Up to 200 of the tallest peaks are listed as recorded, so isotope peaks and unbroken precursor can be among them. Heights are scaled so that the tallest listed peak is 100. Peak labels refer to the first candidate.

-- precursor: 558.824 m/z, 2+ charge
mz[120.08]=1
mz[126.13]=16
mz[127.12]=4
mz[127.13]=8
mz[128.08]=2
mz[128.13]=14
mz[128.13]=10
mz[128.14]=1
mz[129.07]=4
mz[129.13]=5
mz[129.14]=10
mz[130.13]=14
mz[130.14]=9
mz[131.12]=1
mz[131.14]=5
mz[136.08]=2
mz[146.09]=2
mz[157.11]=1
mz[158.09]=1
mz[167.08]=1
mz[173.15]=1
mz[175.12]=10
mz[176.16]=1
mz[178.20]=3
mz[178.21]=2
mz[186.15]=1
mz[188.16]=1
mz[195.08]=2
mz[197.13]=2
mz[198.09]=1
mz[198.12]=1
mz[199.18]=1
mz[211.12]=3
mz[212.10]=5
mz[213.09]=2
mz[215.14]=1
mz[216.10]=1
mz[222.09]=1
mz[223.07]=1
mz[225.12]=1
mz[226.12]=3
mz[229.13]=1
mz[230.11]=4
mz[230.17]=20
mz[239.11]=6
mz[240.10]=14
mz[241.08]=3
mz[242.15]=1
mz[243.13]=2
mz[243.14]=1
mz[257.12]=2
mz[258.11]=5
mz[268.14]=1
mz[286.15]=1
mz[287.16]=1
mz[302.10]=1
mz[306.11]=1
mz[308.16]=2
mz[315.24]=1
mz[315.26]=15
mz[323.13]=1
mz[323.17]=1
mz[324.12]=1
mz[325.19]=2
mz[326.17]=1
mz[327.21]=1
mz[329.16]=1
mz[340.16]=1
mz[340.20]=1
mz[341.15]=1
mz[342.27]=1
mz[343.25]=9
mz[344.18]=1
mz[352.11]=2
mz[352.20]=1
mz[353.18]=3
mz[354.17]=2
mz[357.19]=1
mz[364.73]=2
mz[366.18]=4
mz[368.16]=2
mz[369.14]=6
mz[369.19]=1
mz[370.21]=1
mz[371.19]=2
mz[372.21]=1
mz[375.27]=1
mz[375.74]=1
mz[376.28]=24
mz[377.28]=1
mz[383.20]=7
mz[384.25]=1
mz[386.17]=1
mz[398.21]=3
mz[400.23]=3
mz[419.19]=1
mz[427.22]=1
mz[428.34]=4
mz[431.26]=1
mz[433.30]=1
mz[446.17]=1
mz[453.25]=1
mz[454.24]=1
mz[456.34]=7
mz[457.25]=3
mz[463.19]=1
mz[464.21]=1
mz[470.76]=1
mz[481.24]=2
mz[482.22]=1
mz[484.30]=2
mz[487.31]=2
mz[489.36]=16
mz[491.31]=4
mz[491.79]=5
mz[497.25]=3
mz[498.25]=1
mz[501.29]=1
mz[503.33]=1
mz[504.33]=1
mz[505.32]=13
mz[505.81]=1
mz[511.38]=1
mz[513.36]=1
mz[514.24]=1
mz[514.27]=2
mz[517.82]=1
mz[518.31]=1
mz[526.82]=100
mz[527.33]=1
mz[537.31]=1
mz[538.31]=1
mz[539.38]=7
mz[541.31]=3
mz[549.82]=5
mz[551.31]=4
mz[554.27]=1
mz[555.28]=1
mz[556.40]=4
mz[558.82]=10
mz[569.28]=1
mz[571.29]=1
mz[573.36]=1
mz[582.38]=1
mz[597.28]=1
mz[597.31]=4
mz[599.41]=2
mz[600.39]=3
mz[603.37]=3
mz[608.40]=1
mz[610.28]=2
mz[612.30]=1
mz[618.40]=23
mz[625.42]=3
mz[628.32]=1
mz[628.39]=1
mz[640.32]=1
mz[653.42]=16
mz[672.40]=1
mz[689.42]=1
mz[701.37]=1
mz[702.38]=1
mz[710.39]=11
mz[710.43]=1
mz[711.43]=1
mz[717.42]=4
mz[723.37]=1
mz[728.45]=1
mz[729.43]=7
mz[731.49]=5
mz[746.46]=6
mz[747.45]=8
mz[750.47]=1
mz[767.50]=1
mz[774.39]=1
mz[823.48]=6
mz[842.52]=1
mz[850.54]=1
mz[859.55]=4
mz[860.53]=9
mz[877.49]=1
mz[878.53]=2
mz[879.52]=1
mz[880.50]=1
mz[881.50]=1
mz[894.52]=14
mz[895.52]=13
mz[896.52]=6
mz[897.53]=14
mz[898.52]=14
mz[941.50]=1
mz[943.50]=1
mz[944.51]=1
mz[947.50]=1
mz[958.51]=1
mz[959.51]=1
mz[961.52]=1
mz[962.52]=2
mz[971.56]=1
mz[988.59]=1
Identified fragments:
526.82: prec-CH4SO^2
230.17: tag ion
653.42: b4-CH4SO
126.13: reporter ion
315.26: a1
128.13: reporter ion
130.13: reporter ion
710.39: y6-CH4SO
128.13: reporter ion
129.14: reporter ion
558.82: prec^2
175.12: y1
343.25: b1
130.14: reporter ion
127.13: reporter ion
539.38: b3-CH4SO
383.20: y3-NH3
456.34: b2
131.14: reporter ion
129.13: reporter ion
549.82: prec-H2O^2
597.31: y5-CH4SO
127.12: reporter ion
428.34: a2
717.42: b4
497.25: y4-NH3
603.37: b3
400.23: y3
878.53: b6-CH4SO
514.27: y4
158.09: y1-NH3
527.33: prec-CH4SO^2 M+1
286.15: y2-NH3
689.42: a4
774.39: y6
498.25: y4-NH3 M+1
750.47: b5-CH4SO
157.11: y1-H2O
128.14: reporter ion
Top candidate: [+229.1629]-ILM[+15.9949]NPQR
Reliability: 0.90
Not ruled out: nothing close
Modified residues: a TMT 6/10/11-plex tag on the N-terminus and oxidation on M3
Chemical formula: C45[13C]4H86N13[15N]O13S
Intensity explained: 47%
Backbone bonds with an ion: 5 of 6
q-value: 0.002
Source protein: Elongation factor G, mitochondrial (Gfm1, Q8K0D5)
Location: 341-347
Organism: Mus musculus
Residues whose order the peaks leave open: P5-Q6

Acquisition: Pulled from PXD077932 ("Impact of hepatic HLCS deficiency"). Organism(s): Mus musculus. The sample was digested using trypsin. The mass spectrometer used was Orbitrap Fusion Lumos, with HCD as the fragmentation method.